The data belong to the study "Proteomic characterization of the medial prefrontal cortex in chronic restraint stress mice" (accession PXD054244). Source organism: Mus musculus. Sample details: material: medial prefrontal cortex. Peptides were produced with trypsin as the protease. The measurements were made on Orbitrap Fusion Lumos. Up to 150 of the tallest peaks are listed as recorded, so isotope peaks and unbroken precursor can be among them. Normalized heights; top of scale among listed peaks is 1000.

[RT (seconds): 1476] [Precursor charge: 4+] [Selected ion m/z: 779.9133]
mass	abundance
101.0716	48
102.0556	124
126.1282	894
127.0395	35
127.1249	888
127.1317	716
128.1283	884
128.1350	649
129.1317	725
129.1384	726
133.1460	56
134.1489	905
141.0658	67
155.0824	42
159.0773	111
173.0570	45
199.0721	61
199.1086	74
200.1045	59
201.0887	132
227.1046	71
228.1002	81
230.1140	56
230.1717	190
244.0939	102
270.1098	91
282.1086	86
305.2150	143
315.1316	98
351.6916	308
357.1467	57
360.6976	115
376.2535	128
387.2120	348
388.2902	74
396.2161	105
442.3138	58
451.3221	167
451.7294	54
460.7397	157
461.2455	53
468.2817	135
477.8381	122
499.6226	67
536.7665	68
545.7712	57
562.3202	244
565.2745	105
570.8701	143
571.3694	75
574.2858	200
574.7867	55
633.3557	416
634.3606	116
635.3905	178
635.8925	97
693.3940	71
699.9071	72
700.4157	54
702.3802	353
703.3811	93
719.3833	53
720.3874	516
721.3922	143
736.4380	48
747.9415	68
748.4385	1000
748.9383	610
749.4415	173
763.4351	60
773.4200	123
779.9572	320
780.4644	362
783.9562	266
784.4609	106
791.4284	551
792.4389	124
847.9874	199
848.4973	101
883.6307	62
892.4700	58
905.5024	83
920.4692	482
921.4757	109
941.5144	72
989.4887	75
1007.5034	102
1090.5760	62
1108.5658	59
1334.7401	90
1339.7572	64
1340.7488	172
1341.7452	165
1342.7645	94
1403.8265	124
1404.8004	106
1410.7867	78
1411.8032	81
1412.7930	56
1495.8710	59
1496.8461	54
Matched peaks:
451.3221 y1
883.6307 y2
442.3138 y2 2+
477.8381 y3 2+
570.8701 y5 2+
635.3905 y6 2+
699.9071 y7 2+
1495.8710 y8
748.4385 y8 2+
783.9562 y9 2+
847.9874 y11 2+
905.5024 y12 2+
376.2535 b1
562.3202 b3
633.3557 b4
720.3874 b5
791.4284 b6
920.4692 b7
1007.5034 b8
1090.5760 y17-NH3 2+
702.3802 b5-H2O
773.4200 b6-H2O
989.4887 b8-H2O
763.4351 a6
892.4700 a7
141.0658 int. AS-H2O
159.0773 int. AS
173.0570 int. DG
199.1086 int. PE-CO
200.1045 int. GAA
201.0887 int. EA
227.1046 int. PE
230.1140 int. ASA
244.0939 int. ADG
315.1316 int. GAAD
102.0556 imm(E)
305.2150 cleaved tag
126.1282 reporter
127.1249 reporter
127.1317 reporter
128.1283 reporter
128.1350 reporter
129.1317 reporter
129.1384 reporter
133.1460 reporter
134.1489 reporter
571.3694 y5 2+ M+1
634.3606 b4 M+1
635.8925 y6 2+ M+1
703.3811 b5-H2O M+1
721.3922 b5 M+1
748.9383 y8 2+ M+1
749.4415 y8 2+ M+2
784.4609 y9 2+ M+1
792.4389 b6 M+1
921.4757 b7 M+1
Best hit: [TMTpro]-AGEASAESTGAADGAAPEEGEAK[TMTpro]K[TMTpro]
Assignment confidence: 0.99
Not ruled out: nothing close
Formula: C112[13C]21H217N29[15N]6O49
Calculated mass: 3115.6091 Da
Intensity explained: 75%
Bond coverage: 17 of 23
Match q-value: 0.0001
Order not fixed by the main ion series: G2-E3, T9-A12, G14-A15, G20-E21